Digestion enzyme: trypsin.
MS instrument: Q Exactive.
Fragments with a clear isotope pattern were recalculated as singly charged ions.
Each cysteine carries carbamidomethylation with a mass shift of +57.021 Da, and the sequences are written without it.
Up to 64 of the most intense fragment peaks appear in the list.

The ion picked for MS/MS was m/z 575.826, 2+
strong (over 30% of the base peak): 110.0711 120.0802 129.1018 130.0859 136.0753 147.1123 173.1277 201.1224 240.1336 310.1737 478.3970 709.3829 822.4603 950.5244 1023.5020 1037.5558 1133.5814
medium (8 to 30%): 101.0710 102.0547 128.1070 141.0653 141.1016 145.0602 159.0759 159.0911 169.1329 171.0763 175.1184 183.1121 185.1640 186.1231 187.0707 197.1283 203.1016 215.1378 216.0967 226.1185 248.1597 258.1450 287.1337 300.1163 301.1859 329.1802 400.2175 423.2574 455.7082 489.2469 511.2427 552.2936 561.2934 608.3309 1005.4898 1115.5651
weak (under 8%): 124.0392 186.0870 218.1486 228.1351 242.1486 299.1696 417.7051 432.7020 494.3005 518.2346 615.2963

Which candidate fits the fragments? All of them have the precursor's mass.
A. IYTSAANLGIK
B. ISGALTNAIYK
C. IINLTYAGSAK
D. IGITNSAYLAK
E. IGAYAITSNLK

Option B.

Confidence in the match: secure, 99%
Interpreted peaks:
- y1 +K, 147.11
- y2 +Y, 310.17
- y3 +I, 423.26
- y5 +NA, 608.33
- y6 +T, 709.38
- y7 +L, 822.46
- y9 +GA, 950.52
- y10 +S, 1037.56
- b2 +IS, 201.12
- b3 +G, 258.15
- b4 +A, 329.18
- y1-18, 129.10
- y1-17, 130.09
- b2-18, 183.11
- b3-18, 240.13
- a2, 173.13
- a4, 301.19
- SG internal, 145.06
- NA internal, 186.09
- LT-18 internal, 197.13
- LT internal, 215.14
- TN internal, 216.10
- GAL internal, 242.15
- TNA internal, 287.13
- NAI internal, 299.17
- ALTN internal, 400.22
- imm Y, 136.08